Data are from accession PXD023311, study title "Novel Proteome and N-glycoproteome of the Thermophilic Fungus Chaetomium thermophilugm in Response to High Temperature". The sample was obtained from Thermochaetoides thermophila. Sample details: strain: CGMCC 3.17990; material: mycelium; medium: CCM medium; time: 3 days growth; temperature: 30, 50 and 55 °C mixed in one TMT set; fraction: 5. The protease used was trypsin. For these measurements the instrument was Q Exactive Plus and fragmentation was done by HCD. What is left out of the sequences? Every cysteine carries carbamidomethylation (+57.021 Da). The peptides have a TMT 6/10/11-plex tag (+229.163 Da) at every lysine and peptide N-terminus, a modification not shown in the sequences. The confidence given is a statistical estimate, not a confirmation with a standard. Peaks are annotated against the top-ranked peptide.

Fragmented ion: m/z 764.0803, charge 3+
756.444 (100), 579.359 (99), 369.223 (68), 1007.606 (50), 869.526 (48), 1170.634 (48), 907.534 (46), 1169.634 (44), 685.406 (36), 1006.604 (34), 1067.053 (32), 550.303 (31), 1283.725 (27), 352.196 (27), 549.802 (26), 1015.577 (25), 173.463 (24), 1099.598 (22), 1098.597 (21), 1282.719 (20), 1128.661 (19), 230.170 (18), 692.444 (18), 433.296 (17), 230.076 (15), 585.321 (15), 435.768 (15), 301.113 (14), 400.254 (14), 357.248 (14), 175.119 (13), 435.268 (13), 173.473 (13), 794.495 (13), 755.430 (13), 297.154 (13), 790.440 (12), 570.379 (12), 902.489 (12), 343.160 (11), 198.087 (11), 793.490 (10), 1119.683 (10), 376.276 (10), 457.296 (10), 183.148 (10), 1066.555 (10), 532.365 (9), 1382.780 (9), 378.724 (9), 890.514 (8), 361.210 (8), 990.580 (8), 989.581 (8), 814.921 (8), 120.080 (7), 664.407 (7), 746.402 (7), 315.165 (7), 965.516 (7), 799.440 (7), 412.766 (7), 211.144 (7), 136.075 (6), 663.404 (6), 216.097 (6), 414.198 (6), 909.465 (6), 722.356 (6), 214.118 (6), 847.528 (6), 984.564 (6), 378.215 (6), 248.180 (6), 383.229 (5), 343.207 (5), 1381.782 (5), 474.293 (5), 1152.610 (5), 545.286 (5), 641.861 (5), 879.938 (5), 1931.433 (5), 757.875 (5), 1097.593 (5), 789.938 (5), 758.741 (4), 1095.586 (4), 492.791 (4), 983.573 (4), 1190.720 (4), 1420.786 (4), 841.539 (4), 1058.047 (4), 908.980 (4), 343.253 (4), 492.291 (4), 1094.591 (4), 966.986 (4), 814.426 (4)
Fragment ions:
- 376.276: y1
- 433.296: y2
- 532.365: y3
- 663.404: y4
- 847.528: y6
- 908.980: y15^2
- 965.516: y16^2
- 361.210: b1
- 474.293: b2
- 746.402: b5
- 909.465: b6
- 136.075: Imm-Y
- 230.170: tag ion
Candidate: MLASNYLAQAEALMVGK with a sodium ion in place of a proton (+21.982 Da) (unlocalised)
Reliability: 40%